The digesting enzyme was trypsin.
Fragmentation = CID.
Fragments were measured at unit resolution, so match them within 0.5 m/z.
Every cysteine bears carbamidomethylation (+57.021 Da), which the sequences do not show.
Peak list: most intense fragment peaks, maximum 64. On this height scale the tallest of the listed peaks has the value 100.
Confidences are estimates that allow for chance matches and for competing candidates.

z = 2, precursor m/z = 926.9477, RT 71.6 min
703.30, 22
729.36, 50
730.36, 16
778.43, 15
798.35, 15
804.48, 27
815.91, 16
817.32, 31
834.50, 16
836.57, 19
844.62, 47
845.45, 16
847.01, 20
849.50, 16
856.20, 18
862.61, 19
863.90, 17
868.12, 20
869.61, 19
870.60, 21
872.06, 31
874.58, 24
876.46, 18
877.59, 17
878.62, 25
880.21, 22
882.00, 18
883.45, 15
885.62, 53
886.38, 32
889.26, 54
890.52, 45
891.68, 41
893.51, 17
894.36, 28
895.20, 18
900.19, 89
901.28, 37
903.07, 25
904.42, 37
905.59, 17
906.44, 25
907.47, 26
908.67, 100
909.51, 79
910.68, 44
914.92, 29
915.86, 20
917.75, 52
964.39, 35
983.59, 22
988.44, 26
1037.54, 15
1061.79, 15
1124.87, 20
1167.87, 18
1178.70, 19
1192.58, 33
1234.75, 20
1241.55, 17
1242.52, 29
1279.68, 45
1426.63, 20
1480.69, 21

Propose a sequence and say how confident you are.
NLAQFSGFVWTDNPEK (prob. 99%)

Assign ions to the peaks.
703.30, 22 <y6>
729.36, 50 <n/a>
730.36, 16 <n/a>
778.43, 15 <n/a>
798.35, 15 <n/a>
804.48, 27 <n/a>
815.91, 16 <n/a>
817.32, 31 <n/a>
834.50, 16 <n/a>
836.57, 19 <n/a>
844.62, 47 <n/a>
845.45, 16 <n/a>
847.01, 20 <n/a>
849.50, 16 <n/a>
856.20, 18 <n/a>
862.61, 19 <n/a>
863.90, 17 <n/a>
868.12, 20 <n/a>
869.61, 19 <n/a>
870.60, 21 <n/a>
872.06, 31 <n/a>
874.58, 24 <n/a>
876.46, 18 <n/a>
877.59, 17 <n/a>
878.62, 25 <n/a>
880.21, 22 <n/a>
882.00, 18 <n/a>
883.45, 15 <n/a>
885.62, 53 <n/a>
886.38, 32 <n/a>
889.26, 54 <y7>
890.52, 45 <n/a>
891.68, 41 <n/a>
893.51, 17 <n/a>
894.36, 28 <n/a>
895.20, 18 <n/a>
900.19, 89 <n/a>
901.28, 37 <n/a>
903.07, 25 <n/a>
904.42, 37 <n/a>
905.59, 17 <n/a>
906.44, 25 <n/a>
907.47, 26 <n/a>
908.67, 100 <n/a>
909.51, 79 <n/a>
910.68, 44 <n/a>
914.92, 29 <n/a>
915.86, 20 <n/a>
917.75, 52 <precursor-H2O^2>
964.39, 35 <b9>
983.59, 22 <n/a>
988.44, 26 <y8>
1037.54, 15 <n/a>
1061.79, 15 <n/a>
1124.87, 20 <n/a>
1167.87, 18 <n/a>
1178.70, 19 <n/a>
1192.58, 33 <y10>
1234.75, 20 <n/a>
1241.55, 17 <n/a>
1242.52, 29 <n/a>
1279.68, 45 <y11>
1426.63, 20 <y12>
1480.69, 21 <b13>

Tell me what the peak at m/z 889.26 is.
The peak at m/z 889.26 is y7: the last 7 residues (WTDNPEK), charge 1+.

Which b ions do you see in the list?
b9 and b13.